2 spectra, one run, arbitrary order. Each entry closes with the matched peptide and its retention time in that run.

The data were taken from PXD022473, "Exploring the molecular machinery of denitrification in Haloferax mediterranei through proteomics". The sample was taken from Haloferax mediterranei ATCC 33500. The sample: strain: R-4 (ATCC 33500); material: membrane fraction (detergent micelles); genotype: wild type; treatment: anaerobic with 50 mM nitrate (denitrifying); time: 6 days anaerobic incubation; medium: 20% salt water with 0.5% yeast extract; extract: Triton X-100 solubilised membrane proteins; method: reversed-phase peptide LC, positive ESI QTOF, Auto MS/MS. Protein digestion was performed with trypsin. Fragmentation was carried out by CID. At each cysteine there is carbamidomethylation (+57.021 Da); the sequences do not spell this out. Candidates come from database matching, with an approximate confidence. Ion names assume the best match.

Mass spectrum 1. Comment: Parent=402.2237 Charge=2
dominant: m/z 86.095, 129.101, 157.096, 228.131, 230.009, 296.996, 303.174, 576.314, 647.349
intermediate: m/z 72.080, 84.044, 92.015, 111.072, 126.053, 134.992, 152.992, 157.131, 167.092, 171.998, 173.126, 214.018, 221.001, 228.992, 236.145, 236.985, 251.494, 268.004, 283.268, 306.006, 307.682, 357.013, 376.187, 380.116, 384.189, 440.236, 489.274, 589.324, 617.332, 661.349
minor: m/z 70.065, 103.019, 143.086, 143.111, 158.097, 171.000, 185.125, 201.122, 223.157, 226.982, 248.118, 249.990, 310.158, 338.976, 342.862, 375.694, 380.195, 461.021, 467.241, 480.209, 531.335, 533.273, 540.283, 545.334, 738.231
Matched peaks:
ion	m/z
y3 +GAR	303.174
y5 +SV	489.274
y6 +S	576.314
y7 +A	647.349
b1 +[+43.0058]-I	157.096
b2 +A	228.131
b4-H2O	384.189
b6-H2O	540.283
a1	129.101
immonium V	72.080
immonium L/I	86.095
Top candidate: [+43.0058]-IASSVGAR - good
Retention time: 36.4 min

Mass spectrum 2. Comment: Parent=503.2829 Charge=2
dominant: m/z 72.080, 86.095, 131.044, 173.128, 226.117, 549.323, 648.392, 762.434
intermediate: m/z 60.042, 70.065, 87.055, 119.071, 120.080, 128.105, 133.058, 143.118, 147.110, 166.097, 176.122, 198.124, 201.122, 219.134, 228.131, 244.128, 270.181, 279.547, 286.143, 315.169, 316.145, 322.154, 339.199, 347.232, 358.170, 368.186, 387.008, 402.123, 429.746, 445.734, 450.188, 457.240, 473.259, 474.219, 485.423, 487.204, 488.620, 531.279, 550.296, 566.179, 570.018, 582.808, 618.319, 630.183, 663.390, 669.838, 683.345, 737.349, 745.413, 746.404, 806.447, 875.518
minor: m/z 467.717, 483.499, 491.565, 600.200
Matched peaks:
ion	m/z
y3 +SIK	347.232
y5 +TT	549.323
y6 +V	648.392
y7 +N	762.434
y8 +L	875.518
b1 +[+43.0058]-S	131.044
b2 +L	244.128
b3 +N	358.170
b4 +V	457.240
y7-NH3	745.413
y8-NH3 2+	429.746
b2-H2O	226.117
internal VT-CO	173.128
internal VT	201.122
immonium V	72.080
immonium L/I	86.095
immonium N	87.055
Top candidate: [+43.0058]-SLNVTTSIK - good
Retention time: 51.0 min